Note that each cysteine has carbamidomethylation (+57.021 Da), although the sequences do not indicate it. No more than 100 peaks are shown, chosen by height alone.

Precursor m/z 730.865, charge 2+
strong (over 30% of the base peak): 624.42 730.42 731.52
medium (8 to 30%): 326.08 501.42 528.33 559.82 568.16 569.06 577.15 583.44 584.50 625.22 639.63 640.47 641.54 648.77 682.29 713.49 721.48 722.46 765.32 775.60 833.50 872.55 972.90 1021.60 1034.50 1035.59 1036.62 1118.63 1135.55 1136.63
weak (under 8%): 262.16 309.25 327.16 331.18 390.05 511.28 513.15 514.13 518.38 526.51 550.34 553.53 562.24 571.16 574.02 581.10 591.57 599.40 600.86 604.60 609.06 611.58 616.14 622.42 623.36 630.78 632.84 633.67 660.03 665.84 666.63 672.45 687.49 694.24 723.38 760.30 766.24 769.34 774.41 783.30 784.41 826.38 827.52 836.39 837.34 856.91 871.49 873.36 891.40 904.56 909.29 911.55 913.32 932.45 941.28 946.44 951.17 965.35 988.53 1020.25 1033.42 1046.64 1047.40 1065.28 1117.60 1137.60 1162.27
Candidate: KPLGPPPPSYTCF
Est. probability: 98%
Next best: none
Modified residues: only the fixed ones
Theoretical neutral mass: 1459.7170 Da
Cleavages seen: 4 of 12
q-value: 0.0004
Protein: E3 ubiquitin-protein ligase RBBP6 (RBBP6, Q7Z6E9)
Protein positions: 150-162
Order not fixed by the main ion series: K1-G4, P8-Y10, C12-F13
Annotated peaks: y2 326.08; y6 774.41; y9 1065.28; b7 687.49; b10 1034.50; b11 1135.55; b11-H2O 1117.60; precursor-H2O 2+ 721.48

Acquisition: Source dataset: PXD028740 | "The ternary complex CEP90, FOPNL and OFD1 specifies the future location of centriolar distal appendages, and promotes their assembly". Sample origin: Homo sapiens. Recorded for this sample: strain: HEK293 Flp-In T-REx; material: centrosome-nucleus complexes; extract: streptavidin pull-down (BioID). Enzyme: trypsin. For these measurements the instrument was Orbitrap Fusion and fragmentation was done by CID. Low-resolution MS/MS; allow 0.5 m/z on fragment masses.